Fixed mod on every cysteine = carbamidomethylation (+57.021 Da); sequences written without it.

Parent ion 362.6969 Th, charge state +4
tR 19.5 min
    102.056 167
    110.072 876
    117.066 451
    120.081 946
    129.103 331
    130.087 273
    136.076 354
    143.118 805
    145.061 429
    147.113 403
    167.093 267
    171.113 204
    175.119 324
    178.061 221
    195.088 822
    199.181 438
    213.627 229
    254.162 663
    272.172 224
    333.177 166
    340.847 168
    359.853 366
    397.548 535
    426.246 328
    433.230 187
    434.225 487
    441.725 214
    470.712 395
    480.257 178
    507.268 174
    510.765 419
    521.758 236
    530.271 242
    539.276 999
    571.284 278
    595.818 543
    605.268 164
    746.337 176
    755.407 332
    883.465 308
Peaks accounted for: y10²⁺ = 539.28 | imm(H) = 110.07 | internal GH = 195.09 | internal GL-CO = 143.12 | y11²⁺ = 595.82 | y11³⁺ = 397.55 | y4 = 434.23 | a2 = 117.07 | b2 = 145.06 | y9²⁺ = 510.77 | y1 = 147.11 | y10³⁺ = 359.85 | y7 = 755.41 | y1-H2O = 129.10 | y8 = 883.47 | y5 = 571.28 | y1-NH3 = 130.09 | y3²⁺ = 167.09 | y10-H2O²⁺ = 530.27 | internal GL = 171.11 | y8-H2O²⁺ = 433.23 | y9³⁺ = 340.85 | imm(E) = 102.06 | y3 = 333.18
Interpretation: SGLIGHQAIHTGEK
Estimated probability: 0.99
Next best: none found
Chemical formula: C62H102N20O20
Calculated mass: 1446.7579 Da
Precursor mass error: +0.4 ppm
Cleavages seen: 10 of 13
From protein: Zinc finger protein 850 (ZNF850, A8MQ14)
Protein positions: 406-419
Species: Homo sapiens
Precursor neutral mass: 1446.758 Da

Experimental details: Sample origin: Homo sapiens. Conditions of this sample: strain: U2OS; material: cells; method: Q Exactive HF. Digestion of the proteins employed trypsin. Fragmentation was done with HCD.